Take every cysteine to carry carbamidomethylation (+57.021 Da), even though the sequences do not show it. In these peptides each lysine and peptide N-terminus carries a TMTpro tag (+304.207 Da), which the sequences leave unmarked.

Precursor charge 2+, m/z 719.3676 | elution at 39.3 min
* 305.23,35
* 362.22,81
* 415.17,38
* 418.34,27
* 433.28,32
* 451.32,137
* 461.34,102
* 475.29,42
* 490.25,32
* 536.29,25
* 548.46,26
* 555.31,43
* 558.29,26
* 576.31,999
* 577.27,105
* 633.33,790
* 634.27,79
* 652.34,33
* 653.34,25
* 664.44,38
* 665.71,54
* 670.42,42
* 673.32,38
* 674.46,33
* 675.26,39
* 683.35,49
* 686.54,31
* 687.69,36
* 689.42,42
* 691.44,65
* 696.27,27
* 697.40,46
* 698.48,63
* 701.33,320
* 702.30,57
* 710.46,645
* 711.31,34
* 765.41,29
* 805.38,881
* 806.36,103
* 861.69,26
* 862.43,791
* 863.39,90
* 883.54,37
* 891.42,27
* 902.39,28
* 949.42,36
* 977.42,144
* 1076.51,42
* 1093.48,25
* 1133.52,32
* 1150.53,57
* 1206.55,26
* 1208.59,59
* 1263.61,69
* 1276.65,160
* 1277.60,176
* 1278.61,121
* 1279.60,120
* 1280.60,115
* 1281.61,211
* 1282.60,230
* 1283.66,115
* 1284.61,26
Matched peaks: 576.31 = y6; 691.44 = y7; 805.38 = y9; 977.42 = y11; 1076.51 = y12; 362.22 = b1; 461.34 = b2; 633.33 = b4; 862.43 = b7; 949.42 = b8; 1093.48 = b10; 1150.53 = b11; 1263.61 = b12; 415.17 = y4-NH3; 558.29 = y6-H2O; 902.39 = y10-H2O; 433.28 = a2; 490.25 = a3; 710.46 = precursor-H2O++; 577.27 = y6 isotope; 634.27 = b4 isotope; 806.36 = y9 isotope; 863.39 = b7 isotope
Candidates:
1) GVGDGGDSGSGLR (confident, 99%)
Mods: only the fixed ones
Elemental formula: C51[13C]7H97N17[15N]2O23
Precursor error: +1.8 ppm
Intensity explained: 65%
Bonds covered: 9 of 12
Species: Rattus norvegicus

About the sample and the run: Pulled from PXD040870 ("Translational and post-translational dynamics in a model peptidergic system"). The sample analysed here came from Rattus norvegicus. Sample conditions: strain: Sprague Dawley; material: supraoptic nucleus (neuronal cell bodies); group: treatments mixed within TMT plex: control and 48 h water deprivation; fraction: 13. The proteins had been digested by trypsin. Fragmentation by CID; spectra measured on Orbitrap Fusion Lumos. Fragments were measured at unit resolution, so match them within 0.5 m/z.